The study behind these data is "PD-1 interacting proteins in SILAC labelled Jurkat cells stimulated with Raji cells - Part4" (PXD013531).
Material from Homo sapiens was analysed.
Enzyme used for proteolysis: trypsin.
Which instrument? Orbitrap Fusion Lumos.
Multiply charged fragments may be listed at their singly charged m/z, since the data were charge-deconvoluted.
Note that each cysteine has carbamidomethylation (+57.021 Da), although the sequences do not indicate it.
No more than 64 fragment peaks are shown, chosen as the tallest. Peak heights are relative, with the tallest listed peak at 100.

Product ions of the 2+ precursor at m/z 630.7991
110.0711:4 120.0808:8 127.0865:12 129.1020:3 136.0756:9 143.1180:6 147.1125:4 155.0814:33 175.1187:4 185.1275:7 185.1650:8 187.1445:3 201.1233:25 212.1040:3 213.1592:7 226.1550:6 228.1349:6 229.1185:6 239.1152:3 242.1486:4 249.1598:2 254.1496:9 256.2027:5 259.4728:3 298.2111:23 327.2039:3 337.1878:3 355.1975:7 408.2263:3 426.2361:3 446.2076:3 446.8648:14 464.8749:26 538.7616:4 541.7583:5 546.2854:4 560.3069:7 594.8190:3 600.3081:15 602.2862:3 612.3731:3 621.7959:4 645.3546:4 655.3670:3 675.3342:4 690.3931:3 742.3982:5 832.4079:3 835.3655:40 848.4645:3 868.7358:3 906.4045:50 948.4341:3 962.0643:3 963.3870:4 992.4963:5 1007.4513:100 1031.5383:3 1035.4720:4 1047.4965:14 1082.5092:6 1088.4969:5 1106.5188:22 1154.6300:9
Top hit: GPVTACDFDLR(+10.01) - 0.99
PTMs: a heavy SILAC label on R11; Calculated monoisotopic mass: 1259.5844 Da; Error: -0.6 ppm; Intensity explained: 63%; Backbone bonds with an ion: 9 of 10; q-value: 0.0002; Source protein: Dedicator of cytokinesis protein 8 (DOCK8, Q8NF50); Location: 192-202; Organism: Homo sapiens
Fragment annotation: 120.0808 is Imm-F, 127.0865 is a2, 155.0814 is b2, 185.1275 is y1, 201.1233 is internal VT, 226.1550 is a3, 229.1185 is internal DL, 254.1496 is b3, 298.2111 is y2, 327.2039 is a4, 337.1878 is b4-H2O, 355.1975 is b4, 408.2263 is b5-H2O, 426.2361 is b5, 560.3069 is y4, 602.2862 is y10^2+, 621.7959 is precursor-H2O^2+, 675.3342 is y5, 835.3655 is y6, 906.4045 is y7, 963.3870 is b9, 1007.4513 is y8, 1106.5188 is y9